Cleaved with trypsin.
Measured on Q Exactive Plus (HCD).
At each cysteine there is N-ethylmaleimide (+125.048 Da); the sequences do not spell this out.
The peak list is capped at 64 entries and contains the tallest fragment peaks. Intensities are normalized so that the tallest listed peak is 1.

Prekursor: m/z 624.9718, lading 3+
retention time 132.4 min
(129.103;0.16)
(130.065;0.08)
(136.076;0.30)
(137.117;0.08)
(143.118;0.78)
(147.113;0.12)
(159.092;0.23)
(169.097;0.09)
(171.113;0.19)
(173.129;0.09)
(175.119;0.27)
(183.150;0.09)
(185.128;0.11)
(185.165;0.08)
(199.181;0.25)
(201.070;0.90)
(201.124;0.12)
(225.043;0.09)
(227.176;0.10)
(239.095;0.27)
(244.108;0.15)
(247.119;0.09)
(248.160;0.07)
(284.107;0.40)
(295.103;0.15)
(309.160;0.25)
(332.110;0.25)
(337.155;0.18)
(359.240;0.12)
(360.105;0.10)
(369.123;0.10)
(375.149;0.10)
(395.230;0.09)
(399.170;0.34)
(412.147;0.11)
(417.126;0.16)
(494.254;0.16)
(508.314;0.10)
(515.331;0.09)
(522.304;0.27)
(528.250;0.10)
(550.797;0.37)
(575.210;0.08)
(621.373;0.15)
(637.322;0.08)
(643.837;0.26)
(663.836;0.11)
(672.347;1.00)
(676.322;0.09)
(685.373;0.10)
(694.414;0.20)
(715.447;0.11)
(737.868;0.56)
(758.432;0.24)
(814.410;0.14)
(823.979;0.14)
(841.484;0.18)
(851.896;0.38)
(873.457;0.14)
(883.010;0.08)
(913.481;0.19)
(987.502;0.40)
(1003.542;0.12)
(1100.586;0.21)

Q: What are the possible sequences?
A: GLCMGWLNDHVYAIR 0.99

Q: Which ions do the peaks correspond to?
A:
- y11²⁺, 672.347
- a2, 143.118
- y12²⁺, 737.868
- y8, 987.502
- y13²⁺, 851.896
- y9²⁺, 550.797
- b3, 399.170
- immonium Y, 136.076
- y1, 175.119
- y4, 522.304
- y10²⁺, 643.837
- int. CM-CO, 332.110
- y6, 758.432
- immonium W, 159.092
- y9, 1100.586
- b2, 171.113
- int. CMG, 417.126
- y8²⁺, 494.254
- y5, 621.373
- int. GW, 244.108
- y7, 873.457
- y3, 359.240
- int. AI, 185.128
- y11-NH3²⁺, 663.836
- int. MGW, 375.149
- int. CM, 360.105

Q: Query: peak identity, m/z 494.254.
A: m/z: 494.254 | Ion: y8²⁺ | Description: the last 8 residues (NDHVYAIR), charge 2+

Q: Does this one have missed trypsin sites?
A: It has none.

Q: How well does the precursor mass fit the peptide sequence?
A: Error +6.7 ppm vs. calculated m/z 624.9676.

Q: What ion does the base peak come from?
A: m/z 672.347 = y11²⁺; the last 11 residues (GWLNDHVYAIR), charge 2+.